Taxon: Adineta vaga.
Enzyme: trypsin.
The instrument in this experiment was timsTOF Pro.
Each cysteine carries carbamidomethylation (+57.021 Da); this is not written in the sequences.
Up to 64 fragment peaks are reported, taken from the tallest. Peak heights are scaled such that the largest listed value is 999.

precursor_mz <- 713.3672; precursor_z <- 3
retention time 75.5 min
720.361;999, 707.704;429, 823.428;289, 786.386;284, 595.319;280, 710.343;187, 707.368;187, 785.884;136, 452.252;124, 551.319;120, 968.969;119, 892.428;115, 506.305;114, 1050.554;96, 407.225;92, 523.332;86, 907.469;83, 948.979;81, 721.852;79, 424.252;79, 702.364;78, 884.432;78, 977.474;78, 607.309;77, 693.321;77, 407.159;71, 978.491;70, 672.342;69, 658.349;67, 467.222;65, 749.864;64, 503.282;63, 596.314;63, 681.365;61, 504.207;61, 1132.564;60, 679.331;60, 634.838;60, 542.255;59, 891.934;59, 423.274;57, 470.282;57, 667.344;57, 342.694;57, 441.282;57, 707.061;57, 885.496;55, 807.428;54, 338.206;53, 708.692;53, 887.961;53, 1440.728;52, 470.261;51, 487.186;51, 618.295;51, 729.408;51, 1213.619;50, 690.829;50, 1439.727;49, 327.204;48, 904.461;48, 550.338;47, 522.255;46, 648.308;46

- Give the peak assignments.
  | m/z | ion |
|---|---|
| 467.222 | y3 +YER |
| 595.319 | y4 +K |
| 710.343 | y5 +D |
| 823.428 | y6 +L |
| 1050.554 | y8 +NI |
| 1213.619 | y9 +Y |
| 607.309 | y9 2+ |
| 1439.727 | y11 +PE |
| 720.361 | y11 2+ |
| 785.884 | y12 2+ +M |
| 892.428 | y14 2+ +NV |
| 948.979 | y15 2+ +L |
| 693.321 | y5-NH3 |
| 338.206 | b3-NH3 |
| 452.252 | b4-NH3 |
| 550.338 | b5-H2O |
| 551.319 | b5-NH3 |
| 681.365 | b6-H2O |
| 907.469 | b8-H2O |
| 707.368 | prec-H2O 3+ |
| 327.204 | int(LNV) |
| 504.207 | int(PEYN) |
| 707.704 | prec-H2O 3+ isotope |
| 1440.728 | y11 isotope |

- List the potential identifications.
  QLLNVMPEYNILDKYER
Confidence in the match: near certain, 99%
Runners-up: nothing close